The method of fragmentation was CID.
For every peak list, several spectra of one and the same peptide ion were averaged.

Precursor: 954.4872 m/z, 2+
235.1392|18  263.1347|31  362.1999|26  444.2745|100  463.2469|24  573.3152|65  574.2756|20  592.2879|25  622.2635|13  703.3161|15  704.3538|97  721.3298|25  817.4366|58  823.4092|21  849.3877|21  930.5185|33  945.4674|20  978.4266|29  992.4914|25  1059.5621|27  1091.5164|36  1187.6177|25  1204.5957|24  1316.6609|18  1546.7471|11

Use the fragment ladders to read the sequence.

Precursor m/z = 954.4872, charge = 2+, neutral mass = 1906.960 Da.

y ions in order from the C-terminus, measured from water plus a proton (19.018):
y 444.2745: +425.2567 = a gap that this step does not resolve
y 573.3152: +129.0407 = E
y 704.3538: +131.0386 = M
y 817.4366: +113.0828 = L/I
y 930.5185: +113.0819 = L/I
y 1059.5621: +129.0436 = E
y 1187.6177: +128.0556 = Q
y 1316.6609: +129.0432 = E
y 1546.7471: +230.0862 = a gap that fits E + T (order open)
Whole peptide (MH+) minus the last y ion: 361.22 = a gap that this step does not resolve

Start at 1.007 (a proton) and follow the b series from the N-terminus:
b2 263.1347: +262.1274 = a gap that fits V + Y (order open)
b3 362.1999: +99.0652 = V
b4 463.2469: +101.0470 = T
b5 592.2879: +129.0410 = E
b6 721.3298: +129.0419 = E
b7 849.3877: +128.0579 = Q
b8 978.4266: +129.0389 = E
b9 1091.5164: +113.0898 = L/I
b10 1204.5957: +113.0793 = L/I

These steps get as far as <gap 262.1274>VTEEQELLME<gap 425.2567>, leaving the gaps open. Mass does not tell L from I, so L stands for either.

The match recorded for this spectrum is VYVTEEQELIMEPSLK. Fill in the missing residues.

Gap 262.1274 -> VY (262.132)
Gap 425.2567 -> PSLK (425.264)
Whole peptide: calculated 1906.960 Da, measured 1906.960.

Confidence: very high
Assigned peaks:
444.27 y4
573.32 y5
704.35 y6
817.44 y7
930.52 y8
1059.56 y9
1187.62 y10
1316.66 y11
1546.75 y13
823.41 y14++
263.13 b2
362.20 b3
463.25 b4
592.29 b5
721.33 b6
849.39 b7
978.43 b8
1091.52 b9
1204.60 b10
574.28 b5-H2O
703.32 b6-H2O
235.14 a2
945.47 parent-H2O++